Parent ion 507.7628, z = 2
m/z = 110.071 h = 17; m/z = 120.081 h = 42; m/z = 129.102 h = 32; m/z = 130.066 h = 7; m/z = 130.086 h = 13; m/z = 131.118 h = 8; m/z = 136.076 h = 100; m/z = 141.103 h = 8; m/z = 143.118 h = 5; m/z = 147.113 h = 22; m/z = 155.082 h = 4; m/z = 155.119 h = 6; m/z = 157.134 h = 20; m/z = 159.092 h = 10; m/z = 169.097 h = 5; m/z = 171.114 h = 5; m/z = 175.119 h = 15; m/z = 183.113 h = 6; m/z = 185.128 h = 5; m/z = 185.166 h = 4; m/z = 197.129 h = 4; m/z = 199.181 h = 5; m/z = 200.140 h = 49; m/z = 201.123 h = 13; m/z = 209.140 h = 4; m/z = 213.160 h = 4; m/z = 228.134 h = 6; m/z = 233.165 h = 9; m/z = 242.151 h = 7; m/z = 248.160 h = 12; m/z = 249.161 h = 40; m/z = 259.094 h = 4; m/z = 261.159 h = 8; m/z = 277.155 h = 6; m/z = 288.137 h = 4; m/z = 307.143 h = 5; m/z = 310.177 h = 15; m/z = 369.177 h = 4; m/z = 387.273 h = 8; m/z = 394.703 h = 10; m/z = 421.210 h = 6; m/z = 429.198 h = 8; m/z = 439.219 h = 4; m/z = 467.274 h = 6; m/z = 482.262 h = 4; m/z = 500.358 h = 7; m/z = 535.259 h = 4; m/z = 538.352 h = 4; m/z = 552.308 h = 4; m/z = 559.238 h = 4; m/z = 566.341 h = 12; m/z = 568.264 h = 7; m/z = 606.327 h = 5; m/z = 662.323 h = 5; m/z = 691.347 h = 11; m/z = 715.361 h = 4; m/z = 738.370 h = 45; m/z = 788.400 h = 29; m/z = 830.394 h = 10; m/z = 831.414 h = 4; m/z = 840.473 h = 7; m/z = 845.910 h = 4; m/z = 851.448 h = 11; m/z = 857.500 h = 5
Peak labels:
147.113,y1
310.177,y2
439.219,y3
568.264,y4
738.370,y6
851.448,y7
277.155,b2
129.102,y1-H2O
130.086,y1-NH3
421.210,y3-H2O
249.161,a2
429.198,int(GIEE)
136.076,imm(Y)
What it could be:
1) YLGIEEYK - 0.99
Elemental formula: C48H71N9O15 | Calculated mass: 1013.5070 Da | Matched intensity: 41% | Bonds covered: 6 of 7 | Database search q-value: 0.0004 | Neutral mass: 1013.511 Da

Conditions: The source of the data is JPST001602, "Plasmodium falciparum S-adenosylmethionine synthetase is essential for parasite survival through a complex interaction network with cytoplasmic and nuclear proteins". The sample: organism: Plasmodium falciparum; strain: NF54; extract: streptavidin pull-down of biotinylated proteins; method: nanoLC-MS/MS Orbitrap Exploris 480 DDA positive mode. Digestion: trypsin. Fragmented using HCD.